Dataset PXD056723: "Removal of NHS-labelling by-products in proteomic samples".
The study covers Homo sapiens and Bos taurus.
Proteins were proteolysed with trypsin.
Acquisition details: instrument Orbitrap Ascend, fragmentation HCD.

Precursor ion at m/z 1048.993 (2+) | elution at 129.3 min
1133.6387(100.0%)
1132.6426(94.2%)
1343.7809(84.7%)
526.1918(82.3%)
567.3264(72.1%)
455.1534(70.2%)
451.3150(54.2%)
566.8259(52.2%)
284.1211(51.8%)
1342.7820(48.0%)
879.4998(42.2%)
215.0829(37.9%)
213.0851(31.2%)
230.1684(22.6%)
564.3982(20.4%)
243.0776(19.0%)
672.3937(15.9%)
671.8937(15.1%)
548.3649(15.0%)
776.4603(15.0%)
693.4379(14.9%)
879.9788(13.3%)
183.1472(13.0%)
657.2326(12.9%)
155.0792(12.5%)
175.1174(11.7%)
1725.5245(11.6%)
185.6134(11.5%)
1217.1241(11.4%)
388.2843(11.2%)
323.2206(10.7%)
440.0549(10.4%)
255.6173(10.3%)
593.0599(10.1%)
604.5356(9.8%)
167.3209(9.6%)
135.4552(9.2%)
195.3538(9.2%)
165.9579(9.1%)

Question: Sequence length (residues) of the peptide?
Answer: 16 residues.

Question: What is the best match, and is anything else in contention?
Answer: [+42.0106]-S[+79.9663]MPDAMPLPGVGEELK[+304.2071], probability 0.99

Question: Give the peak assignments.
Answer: y8 13C 1133.6387, y8 1132.6426, b5-H3PO4 526.1918, y8++ 13C 567.3264, b4-H3PO4 455.1534, y1 451.3150, y8++ 566.8259, PDA internal 284.1211, y10 1342.7820, y5 879.4998, PD internal 213.0851, y2 564.3982, b2-H3PO4 243.0776, y10++ 13C 672.3937, y10++ 671.8937, y3 693.4379, b6-H3PO4 657.2326, PG internal 155.0792

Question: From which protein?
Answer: S-adenosylhomocysteine hydrolase-like protein 1 (AHCYL1, O43865, Homo sapiens), residues 2 to 17 (other genes whose proteins hold it: 1).

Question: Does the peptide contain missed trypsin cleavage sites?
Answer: Count: 0.

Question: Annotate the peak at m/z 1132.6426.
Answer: m/z 1132.6426 is labelled y8, which refers to the last 8 residues (PGVGEELK), charge 1+.